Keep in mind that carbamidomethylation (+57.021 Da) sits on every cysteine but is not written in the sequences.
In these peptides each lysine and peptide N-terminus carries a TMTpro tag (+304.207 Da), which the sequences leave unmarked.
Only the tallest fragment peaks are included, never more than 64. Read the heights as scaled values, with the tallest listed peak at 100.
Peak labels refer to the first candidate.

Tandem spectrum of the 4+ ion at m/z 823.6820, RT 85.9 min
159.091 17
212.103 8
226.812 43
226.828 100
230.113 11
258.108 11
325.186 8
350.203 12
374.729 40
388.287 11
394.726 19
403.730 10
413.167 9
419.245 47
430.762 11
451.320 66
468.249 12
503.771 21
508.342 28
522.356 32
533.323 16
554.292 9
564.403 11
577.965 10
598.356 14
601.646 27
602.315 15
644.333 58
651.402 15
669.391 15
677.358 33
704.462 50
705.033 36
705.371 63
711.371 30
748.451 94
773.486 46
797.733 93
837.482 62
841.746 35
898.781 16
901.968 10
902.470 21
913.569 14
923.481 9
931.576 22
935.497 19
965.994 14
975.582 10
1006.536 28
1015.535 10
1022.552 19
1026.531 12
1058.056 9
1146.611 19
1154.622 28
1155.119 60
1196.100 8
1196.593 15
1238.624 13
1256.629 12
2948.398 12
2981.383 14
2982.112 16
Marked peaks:
451.320 y1
522.356 y2
651.402 y3
748.451 y4
374.729 y4 2+
975.582 y7
533.323 b2
935.497 b6
1006.536 b7
1256.629 b9
1238.624 b9-H2O
325.186 internal GGLP
159.091 W immonium
Proposed sequence: EVTTAEAYSWTQGSWTLTGGLPEAK (confidence 0.90)
Mods: only the fixed ones | Monoisotopic mass: 3290.6956 Da | Mass error: +1.0 ppm | Bond coverage: 9 of 24 | Stretches of unproven order: E1-V2, T3-E6, Y8-S9, W10-T18, G19-L21

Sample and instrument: Protein digestion was performed with trypsin. Spectra from Orbitrap Fusion Lumos.